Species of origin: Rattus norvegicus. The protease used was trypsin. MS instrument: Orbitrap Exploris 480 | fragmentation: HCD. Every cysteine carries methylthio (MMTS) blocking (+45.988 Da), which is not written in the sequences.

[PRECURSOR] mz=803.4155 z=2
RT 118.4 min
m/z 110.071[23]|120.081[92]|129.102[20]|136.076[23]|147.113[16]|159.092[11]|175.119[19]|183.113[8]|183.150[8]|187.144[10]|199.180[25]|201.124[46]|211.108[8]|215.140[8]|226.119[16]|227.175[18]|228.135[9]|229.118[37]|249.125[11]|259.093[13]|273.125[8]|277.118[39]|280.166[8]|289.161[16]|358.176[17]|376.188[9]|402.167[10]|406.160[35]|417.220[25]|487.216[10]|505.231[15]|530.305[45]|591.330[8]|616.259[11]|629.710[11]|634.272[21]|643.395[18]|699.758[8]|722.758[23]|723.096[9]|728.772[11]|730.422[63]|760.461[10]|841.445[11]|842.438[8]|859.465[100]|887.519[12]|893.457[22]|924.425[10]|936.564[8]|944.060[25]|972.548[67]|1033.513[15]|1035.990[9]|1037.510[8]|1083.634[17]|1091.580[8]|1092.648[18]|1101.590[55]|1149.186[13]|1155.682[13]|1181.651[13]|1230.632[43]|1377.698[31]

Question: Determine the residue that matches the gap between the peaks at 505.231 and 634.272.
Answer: Gap 129.041: glutamate (E), residue mass 129.043.

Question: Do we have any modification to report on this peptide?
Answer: No, none.

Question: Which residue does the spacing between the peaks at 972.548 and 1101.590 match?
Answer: A residue mass of 129.043, that of glutamate (E), matches the observed gap of 129.042.

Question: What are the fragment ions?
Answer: 175.119 -> y1 +R; 289.161 -> y2 +N; 417.220 -> y3 +Q; 530.305 -> y4 +L; 643.395 -> y5 +I; 730.422 -> y6 +S; 859.465 -> y7 +E; 972.548 -> y8 +I; 1101.590 -> y9 +E; 1230.632 -> y10 +E; 1377.698 -> y11 +F; 229.118 -> b2 +EV; 376.188 -> b3 +F; 505.231 -> b4 +E; 634.272 -> b5 +E; 841.445 -> y7-H2O; 842.438 -> y7-NH3; 211.108 -> b2-H2O; 358.176 -> b3-H2O; 487.216 -> b4-H2O; 616.259 -> b5-H2O; 201.124 -> a2; 199.180 -> int(IL-CO); 227.175 -> int(IL); 249.125 -> int(FE-CO); 259.093 -> int(EE); 277.118 -> int(FE); 406.160 -> int(FEE); 120.081 -> imm. F

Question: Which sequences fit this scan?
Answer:
  EVFEEIESILQNR - very strong, 99%

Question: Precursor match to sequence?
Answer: Calc. m/z 803.4096, error +7.4 ppm.